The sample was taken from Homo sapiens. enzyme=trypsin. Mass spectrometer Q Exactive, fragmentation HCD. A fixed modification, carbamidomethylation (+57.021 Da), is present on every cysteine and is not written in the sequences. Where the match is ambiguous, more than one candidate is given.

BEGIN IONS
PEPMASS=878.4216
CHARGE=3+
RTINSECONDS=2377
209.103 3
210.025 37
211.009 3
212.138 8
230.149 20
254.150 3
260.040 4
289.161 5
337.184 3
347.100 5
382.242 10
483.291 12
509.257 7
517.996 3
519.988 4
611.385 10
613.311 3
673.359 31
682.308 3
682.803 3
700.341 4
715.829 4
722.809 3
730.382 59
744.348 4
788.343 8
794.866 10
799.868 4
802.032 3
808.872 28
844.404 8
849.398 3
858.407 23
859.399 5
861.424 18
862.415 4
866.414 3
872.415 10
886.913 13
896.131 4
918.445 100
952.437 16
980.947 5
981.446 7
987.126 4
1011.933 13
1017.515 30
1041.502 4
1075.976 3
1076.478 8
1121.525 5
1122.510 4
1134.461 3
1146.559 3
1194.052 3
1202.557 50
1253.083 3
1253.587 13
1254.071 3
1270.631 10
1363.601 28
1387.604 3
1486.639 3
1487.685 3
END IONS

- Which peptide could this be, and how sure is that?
  KTPGVKPCESSVCGEVGMGPSSLNR
Confidence: 99%

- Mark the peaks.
  289.161 -> y2, 673.359 -> y6, 337.184 -> y6++, 730.382 -> y7, 861.424 -> y8, 918.445 -> y9, 1017.515 -> y10, 509.257 -> y10++, 1146.559 -> y11, 1363.601 -> y13, 682.308 -> y13++, 1011.933 -> y19++, 1075.976 -> y20++, 1202.557 -> y23++, 802.032 -> y23+++, 1253.083 -> y24++, 230.149 -> b2, 483.291 -> b5, 611.385 -> b6, 1270.631 -> b12, 715.829 -> b13++, 1487.685 -> b14, 744.348 -> b14++, 808.872 -> b15++, 858.407 -> b16++, 886.913 -> b17++, 952.437 -> b18++, 980.947 -> b19++, 844.404 -> y8-NH3, 1194.052 -> y23-NH3++, 212.138 -> b2-H2O, 799.868 -> b15-H2O++, 849.398 -> b16-H2O++, 872.415 -> parent-H2O+++, 254.150 -> internal-PGV, 347.100 -> internal-CGE, 382.242 -> internal-PGVK, 682.803 -> y13++ isotope, 981.446 -> b19++ isotope, 1076.478 -> y20++ isotope